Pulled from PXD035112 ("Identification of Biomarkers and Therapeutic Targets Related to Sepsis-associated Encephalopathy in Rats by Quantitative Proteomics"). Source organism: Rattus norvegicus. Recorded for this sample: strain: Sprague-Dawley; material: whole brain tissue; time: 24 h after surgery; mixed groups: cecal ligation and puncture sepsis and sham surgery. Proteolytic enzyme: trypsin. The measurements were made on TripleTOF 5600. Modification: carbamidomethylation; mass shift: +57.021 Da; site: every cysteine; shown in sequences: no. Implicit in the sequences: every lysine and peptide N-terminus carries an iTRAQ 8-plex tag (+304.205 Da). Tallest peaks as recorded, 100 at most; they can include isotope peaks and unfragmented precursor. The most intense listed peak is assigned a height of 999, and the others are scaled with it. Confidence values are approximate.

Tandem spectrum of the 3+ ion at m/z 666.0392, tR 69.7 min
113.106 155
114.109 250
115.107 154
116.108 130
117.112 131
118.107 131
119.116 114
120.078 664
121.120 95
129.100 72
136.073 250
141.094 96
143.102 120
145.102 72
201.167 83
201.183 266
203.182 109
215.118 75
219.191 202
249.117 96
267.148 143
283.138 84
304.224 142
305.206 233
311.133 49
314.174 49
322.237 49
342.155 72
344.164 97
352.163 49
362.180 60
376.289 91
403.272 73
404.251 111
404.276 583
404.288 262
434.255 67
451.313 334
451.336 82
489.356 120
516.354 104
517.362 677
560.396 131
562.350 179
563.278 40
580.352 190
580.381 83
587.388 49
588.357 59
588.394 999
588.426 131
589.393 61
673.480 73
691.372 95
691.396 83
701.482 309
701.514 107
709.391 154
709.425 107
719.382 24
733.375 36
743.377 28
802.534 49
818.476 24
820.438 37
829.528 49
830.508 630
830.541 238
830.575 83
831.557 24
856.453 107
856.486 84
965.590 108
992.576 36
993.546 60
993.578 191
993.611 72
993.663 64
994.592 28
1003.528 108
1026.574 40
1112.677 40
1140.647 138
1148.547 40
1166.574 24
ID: VLAIEYFFEEK
Estimated probability: 99%
Modified residues: only the fixed ones | Calculated mass: 1995.1178 Da | Bond coverage: 10 of 10 | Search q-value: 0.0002 | Protein: Copine-6 (Cpne6, A6KH05) | Location: 74-84 | Residues the ladder does not order: none
What each peak is:
ion	m/z
b3+	588.39
b2+	517.36
b5+	830.51
b1+	404.28
y1+	451.31
b4+	701.48
reporter	114.11
immonium Y	136.07
tag ion	305.21
b6+	993.58
y2+	580.35
y2-H2O+	562.35
reporter	113.11
y3+	709.39
reporter	115.11
b7+	1140.65
reporter	118.11
reporter	117.11
a3+	560.40
reporter	116.11
a2+	489.36
reporter	119.12
y5+	1003.53
a6+	965.59
y4+	856.45
reporter	121.12
a1+	376.29
y3-H2O+	691.40
a4+	673.48
b3+ M+1	589.39
int. YF	311.13
y6+	1166.57